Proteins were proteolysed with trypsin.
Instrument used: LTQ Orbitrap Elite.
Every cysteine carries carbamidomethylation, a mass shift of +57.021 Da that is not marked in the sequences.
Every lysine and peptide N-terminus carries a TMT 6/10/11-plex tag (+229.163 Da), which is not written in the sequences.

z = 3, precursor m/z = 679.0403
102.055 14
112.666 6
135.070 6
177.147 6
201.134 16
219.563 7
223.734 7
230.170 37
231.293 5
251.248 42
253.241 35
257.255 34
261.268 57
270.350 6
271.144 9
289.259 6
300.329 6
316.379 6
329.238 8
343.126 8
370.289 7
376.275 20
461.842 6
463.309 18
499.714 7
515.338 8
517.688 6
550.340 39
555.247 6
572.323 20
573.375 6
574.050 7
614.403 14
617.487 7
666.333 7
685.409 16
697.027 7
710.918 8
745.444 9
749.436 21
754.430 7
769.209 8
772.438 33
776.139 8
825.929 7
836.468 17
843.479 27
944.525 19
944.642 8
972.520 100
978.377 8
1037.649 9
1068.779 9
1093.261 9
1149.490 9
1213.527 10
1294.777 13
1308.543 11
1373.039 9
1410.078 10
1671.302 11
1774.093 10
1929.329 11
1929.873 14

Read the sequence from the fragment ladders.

With m/z 679.0403 and charge 3+, the precursor has a neutral mass of 2034.099 Da.

y ions: C-terminus first, starting mass water plus a proton (19.018):
y1 376.275: +357.257 = K(+229.16)
y2 463.309: +87.034 = S
y3 550.340: +87.031 = S
y5 749.436: +199.096 = a gap that fits A + Q (order open)
y6 836.468: +87.032 = S
Last y -> MH+ (whole peptide): 1198.64 = unidentified residues

Reading the b ions from the N-terminus, with a proton (1.007) as the start:
b1 329.238: +328.231 = V with the terminal +229.16
b3 572.323: +243.085 = a gap that fits D + Q, or E + N, or G + W (order open)
b4 685.409: +113.086 = L/I
b5 772.438: +87.029 = S
b6 843.479: +71.041 = A
b7 972.520: +129.041 = E

From b 972.520, y 836.468 and the neutral mass: 227.13 = a gap that fits A + R, or L/I + N, or Q + V (order open)

That gives V<243.085>LSAE<227.13>S<199.096>SSK; these steps do not settle the rest. Each L may be isoleucine.

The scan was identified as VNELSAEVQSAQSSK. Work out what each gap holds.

- NE: calculated 243.086, observed 243.085
- VQ: calculated 227.127, observed 227.13
- AQ: calculated 199.096, observed 199.096
Whole peptide: calculated 2034.100 Da, measured 2034.099.

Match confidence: 99%
Peak assignments:
102.055 → E immonium
230.170 → cleaved tag
329.238 → b1
376.275 → y1
463.309 → y2
550.340 → y3
572.323 → b3
685.409 → b4
749.436 → y5
754.430 → b5-H2O
772.438 → b5
836.468 → y6
843.479 → b6
944.525 → a7
972.520 → b7